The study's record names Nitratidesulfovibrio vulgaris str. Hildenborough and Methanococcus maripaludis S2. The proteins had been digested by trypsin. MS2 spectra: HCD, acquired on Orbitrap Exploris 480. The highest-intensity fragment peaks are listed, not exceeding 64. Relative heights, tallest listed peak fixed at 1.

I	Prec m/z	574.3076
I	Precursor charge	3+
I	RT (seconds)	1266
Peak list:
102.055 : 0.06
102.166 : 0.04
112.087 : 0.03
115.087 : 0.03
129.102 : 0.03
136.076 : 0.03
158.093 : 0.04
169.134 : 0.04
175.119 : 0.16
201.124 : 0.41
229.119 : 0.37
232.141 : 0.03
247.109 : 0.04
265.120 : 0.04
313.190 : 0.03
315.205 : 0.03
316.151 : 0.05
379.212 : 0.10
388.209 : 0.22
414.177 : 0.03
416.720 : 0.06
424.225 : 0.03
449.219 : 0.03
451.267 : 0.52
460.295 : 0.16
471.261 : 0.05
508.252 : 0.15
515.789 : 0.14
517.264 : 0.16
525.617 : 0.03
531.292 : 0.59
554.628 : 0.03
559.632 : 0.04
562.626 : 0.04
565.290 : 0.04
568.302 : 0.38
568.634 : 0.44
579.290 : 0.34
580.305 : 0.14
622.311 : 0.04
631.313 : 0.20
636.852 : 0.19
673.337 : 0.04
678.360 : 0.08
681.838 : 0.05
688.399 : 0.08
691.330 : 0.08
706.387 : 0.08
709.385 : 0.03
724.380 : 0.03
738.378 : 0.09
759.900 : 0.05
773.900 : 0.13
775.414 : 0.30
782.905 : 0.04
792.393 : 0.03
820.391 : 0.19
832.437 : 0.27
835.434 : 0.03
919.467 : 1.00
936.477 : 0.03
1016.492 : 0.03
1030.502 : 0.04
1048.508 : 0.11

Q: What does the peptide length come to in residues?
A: It has 14 residues.

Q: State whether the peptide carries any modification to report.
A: No reportable modification.

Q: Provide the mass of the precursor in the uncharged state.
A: 1719.901 Da, obtained as 3 × (m/z − 1.00728).

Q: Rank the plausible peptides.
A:
1. EYRLEEGRIDTLAR (99%)

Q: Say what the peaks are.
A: a1 = 102.055 | Imm-R-17 = 112.087 | Imm-Y = 136.076 | y1-17 = 158.093 | y1 = 175.119 | a2 = 265.120 | b3 = 449.219 | y8^2+ = 451.267 | y4 = 460.295 | b8-18^2+ = 508.252 | y9^2+ = 515.789 | b8^2+ = 517.264 | y13^3+ = 531.292 | b9-17^2+ = 565.290 | prec-18^3+ = 568.302 | prec-17^3+ = 568.634 | y10^2+ = 580.305 | b10-18^2+ = 622.311 | b10^2+ = 631.313 | y11^2+ = 636.852 | b5-18 = 673.337 | b11^2+ = 681.838 | y6 = 688.399 | b5 = 691.330 | y12-17^2+ = 706.387 | b12^2+ = 738.378 | b13^2+ = 773.900 | a6 = 792.393 | b6 = 820.391 | b8-17 = 1016.492
Likely co-fragmented peptide: VESGPVAEFGR (2+), giving b2 = 229.119 | y2 = 232.141 | b3 = 316.151 | y3 = 379.212 | y5 = 579.290 | y6 = 678.360 | y7 = 775.414 | y8 = 832.437 | y9 = 919.467 | y10 = 1048.508